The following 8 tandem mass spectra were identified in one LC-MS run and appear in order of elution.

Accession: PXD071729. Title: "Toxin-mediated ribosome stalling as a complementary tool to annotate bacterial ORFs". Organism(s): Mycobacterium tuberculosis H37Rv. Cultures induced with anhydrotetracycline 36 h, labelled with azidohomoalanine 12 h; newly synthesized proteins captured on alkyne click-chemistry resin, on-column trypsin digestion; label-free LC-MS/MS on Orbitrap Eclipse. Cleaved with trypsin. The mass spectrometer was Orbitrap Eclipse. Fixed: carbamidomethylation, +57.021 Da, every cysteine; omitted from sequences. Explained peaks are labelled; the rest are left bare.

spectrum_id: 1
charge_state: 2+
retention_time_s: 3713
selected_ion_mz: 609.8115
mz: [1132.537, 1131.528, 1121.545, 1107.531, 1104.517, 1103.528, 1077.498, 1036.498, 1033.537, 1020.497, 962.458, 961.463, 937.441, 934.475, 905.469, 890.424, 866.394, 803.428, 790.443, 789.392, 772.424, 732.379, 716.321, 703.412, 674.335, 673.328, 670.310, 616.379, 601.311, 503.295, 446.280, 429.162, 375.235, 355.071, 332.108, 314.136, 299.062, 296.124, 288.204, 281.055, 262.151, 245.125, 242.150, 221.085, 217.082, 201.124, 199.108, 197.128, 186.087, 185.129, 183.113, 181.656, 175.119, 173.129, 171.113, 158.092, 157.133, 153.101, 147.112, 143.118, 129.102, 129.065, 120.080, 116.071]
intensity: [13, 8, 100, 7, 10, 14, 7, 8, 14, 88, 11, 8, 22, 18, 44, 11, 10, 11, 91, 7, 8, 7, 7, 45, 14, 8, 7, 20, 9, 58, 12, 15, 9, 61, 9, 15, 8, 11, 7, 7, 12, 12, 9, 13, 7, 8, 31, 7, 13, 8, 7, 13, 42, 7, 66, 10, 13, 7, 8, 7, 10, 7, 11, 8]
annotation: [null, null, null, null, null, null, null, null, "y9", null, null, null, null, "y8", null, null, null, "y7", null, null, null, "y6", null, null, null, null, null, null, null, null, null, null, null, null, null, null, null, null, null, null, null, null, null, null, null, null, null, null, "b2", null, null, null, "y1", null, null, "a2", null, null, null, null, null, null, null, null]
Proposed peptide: GQVMADTLVER
Conf.: 0.90
Mods: none | Bond coverage: 5 of 10 | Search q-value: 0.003

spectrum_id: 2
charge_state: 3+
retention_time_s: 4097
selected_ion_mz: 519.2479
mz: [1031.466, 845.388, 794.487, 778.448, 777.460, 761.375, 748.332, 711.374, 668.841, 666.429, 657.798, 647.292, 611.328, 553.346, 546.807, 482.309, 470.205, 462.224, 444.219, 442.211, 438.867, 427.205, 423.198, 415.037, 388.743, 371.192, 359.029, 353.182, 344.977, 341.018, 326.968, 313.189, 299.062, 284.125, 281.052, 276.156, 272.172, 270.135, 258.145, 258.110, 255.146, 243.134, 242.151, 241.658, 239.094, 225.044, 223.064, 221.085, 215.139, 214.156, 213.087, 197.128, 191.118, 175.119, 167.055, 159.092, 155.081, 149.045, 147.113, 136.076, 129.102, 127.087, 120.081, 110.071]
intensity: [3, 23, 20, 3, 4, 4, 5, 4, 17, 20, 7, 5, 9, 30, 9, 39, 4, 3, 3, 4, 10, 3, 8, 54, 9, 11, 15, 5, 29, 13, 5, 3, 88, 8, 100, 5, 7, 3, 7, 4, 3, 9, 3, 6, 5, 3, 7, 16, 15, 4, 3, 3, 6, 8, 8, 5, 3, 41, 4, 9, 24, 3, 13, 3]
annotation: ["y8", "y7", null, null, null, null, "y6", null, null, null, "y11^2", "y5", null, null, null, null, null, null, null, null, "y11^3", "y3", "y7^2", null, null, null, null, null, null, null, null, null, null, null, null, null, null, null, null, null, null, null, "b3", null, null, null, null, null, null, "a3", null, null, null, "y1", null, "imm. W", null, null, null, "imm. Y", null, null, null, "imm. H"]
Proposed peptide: AGLPGEWPTGYHDR
Conf.: 0.90
Mods: none | Bond coverage: 7 of 13 | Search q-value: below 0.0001
Looks chimeric with: LEQLAPLPR (2+), giving 243.13 b2 | 272.17 y2 | 371.19 b3 | 482.31 y4 | 553.35 y5 | 666.43 y6 | 794.49 y7

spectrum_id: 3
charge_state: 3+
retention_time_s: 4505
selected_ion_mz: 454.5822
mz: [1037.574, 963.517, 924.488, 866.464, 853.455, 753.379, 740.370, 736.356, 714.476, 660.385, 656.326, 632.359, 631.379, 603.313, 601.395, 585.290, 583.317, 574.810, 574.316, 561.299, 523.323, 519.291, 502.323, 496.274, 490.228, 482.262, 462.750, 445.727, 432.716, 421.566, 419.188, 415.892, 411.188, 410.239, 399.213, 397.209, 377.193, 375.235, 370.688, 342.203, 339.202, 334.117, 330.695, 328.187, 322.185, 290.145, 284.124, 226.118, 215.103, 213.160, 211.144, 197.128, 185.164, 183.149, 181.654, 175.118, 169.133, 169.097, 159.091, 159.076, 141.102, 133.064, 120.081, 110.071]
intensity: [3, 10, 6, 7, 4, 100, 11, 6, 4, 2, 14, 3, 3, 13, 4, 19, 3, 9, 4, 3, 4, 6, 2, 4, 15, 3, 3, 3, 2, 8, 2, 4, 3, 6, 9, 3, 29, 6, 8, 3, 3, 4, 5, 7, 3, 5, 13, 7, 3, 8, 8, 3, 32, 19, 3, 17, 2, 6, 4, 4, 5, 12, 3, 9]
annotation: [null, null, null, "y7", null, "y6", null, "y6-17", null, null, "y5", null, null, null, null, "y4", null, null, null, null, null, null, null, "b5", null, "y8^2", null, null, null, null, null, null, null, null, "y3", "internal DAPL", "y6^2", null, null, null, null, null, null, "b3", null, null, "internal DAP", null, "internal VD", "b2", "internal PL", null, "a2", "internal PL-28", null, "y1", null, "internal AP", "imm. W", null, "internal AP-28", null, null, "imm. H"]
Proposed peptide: LVDAPLPAWSHR
Conf.: 0.99
Mods: none | Bond coverage: 9 of 11 | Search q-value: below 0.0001
Looks chimeric with: VPQLAIHLAEDR (3+), giving 197.13 b2 | 290.15 y2 | 419.19 y3 | 490.23 y4 | 603.31 y5 | 740.37 y6 | 853.46 y7 | 924.49 y8 | 1037.57 y9

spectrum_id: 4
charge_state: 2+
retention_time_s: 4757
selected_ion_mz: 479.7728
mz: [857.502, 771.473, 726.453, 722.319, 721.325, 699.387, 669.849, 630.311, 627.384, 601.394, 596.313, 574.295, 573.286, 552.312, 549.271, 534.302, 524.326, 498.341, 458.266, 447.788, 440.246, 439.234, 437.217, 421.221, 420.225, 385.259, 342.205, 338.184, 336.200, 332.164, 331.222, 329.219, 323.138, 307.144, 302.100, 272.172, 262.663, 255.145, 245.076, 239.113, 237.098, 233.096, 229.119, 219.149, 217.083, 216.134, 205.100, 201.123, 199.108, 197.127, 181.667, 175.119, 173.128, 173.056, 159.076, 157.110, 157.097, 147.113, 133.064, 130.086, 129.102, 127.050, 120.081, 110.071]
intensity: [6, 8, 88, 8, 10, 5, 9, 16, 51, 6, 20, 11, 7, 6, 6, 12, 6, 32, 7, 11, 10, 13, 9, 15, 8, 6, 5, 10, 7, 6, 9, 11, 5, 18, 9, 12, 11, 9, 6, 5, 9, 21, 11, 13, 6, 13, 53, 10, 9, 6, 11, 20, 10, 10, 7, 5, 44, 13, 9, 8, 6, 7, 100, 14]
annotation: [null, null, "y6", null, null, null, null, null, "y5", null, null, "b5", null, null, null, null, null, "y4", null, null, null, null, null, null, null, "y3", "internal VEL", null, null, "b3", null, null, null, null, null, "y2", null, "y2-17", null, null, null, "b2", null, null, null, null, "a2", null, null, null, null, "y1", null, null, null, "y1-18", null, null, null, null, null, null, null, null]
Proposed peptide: TMVELLPR
Conf.: 0.99
Mods: none | Bond coverage: 6 of 7 | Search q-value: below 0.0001

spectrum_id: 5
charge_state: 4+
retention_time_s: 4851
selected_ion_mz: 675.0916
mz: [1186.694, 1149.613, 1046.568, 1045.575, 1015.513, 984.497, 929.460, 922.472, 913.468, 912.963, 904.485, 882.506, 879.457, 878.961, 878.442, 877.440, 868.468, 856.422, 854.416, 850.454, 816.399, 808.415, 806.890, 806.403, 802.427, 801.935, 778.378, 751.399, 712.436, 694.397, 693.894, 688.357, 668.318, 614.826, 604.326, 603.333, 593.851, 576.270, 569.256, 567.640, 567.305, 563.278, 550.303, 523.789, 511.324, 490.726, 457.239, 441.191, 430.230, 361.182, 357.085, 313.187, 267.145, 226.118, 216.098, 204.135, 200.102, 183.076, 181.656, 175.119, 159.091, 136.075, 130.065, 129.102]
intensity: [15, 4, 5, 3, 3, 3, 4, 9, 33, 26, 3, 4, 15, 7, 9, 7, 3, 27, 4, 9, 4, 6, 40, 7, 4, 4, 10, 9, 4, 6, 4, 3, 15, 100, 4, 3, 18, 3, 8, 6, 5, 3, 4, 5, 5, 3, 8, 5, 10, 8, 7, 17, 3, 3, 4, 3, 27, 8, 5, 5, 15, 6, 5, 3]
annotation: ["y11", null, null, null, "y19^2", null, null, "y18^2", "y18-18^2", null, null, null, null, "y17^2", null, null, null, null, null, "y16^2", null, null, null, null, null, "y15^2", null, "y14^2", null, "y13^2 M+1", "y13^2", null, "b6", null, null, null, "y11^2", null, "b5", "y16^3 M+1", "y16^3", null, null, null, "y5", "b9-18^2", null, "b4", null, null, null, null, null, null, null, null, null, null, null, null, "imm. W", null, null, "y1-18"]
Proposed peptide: M[+15.9949]HGVQVWSGPTDAEPPDRPIPGPLK
Conf.: 0.90
Mods: oxidation on M1 | Bond coverage: 11 of 24 | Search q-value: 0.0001

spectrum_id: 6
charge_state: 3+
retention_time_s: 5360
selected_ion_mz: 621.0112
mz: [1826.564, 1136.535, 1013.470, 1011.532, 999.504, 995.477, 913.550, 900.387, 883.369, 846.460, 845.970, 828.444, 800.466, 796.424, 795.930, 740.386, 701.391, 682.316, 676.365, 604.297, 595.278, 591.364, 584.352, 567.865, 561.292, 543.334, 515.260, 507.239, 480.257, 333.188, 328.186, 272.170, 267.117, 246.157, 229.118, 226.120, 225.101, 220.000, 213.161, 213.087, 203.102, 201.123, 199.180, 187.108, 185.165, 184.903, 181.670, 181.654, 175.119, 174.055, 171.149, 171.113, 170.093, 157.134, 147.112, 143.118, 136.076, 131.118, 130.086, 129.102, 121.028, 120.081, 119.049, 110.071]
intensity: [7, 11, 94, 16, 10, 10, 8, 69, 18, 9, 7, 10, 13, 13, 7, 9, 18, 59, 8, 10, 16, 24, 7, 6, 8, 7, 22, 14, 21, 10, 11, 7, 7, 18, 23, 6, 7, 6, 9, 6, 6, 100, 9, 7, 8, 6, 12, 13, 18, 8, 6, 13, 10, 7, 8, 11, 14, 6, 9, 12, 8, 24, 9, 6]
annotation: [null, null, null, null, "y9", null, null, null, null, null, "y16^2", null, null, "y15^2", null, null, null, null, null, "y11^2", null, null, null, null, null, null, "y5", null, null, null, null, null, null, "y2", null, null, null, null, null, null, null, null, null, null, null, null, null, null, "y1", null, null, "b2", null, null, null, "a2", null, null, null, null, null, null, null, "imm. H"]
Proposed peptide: VAVLLSAHAEELIGPDAR
Conf.: 0.90
Mods: none | Bond coverage: 7 of 17 | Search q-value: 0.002

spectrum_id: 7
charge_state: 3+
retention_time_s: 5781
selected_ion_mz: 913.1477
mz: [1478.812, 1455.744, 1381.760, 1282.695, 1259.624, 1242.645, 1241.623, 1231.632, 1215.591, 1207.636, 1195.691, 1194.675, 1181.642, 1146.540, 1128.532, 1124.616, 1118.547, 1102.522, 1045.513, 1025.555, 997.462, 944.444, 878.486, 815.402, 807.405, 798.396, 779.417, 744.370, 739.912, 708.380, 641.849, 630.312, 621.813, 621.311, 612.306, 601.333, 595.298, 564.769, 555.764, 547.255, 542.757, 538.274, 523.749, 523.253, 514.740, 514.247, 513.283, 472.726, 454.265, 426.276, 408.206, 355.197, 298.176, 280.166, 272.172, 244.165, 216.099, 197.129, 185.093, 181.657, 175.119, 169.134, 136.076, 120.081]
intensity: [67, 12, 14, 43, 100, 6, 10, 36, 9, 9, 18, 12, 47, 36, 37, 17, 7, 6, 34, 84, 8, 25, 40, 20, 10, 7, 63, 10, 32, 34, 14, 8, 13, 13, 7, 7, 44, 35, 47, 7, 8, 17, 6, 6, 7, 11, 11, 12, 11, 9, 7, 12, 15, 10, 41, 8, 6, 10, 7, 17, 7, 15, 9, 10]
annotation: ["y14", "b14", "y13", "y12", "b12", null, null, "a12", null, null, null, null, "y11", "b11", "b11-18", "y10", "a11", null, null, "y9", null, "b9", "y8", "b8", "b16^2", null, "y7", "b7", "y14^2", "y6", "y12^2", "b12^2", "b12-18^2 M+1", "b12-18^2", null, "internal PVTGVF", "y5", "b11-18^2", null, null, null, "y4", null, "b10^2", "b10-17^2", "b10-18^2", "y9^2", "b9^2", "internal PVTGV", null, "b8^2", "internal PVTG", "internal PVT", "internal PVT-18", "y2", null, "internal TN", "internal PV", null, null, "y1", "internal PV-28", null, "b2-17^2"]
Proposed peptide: VRDTNTGAETTLPVTGVFVAIGHEPR
Conf.: 0.99
Mods: none | Bond coverage: 18 of 25 | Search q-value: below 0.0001

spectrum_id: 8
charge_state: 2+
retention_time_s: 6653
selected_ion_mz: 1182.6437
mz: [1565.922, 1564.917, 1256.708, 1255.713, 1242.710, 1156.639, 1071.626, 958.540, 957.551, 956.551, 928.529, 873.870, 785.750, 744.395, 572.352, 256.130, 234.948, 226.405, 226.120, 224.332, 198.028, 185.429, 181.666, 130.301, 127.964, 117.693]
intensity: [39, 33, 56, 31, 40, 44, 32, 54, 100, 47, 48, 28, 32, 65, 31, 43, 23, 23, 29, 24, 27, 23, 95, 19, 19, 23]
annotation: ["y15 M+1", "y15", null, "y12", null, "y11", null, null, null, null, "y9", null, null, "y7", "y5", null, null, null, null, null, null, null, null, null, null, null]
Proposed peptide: LLTDANGDPVLVEVALGDNAVLR
Conf.: 0.90
Mods: none | Bond coverage: 6 of 22 | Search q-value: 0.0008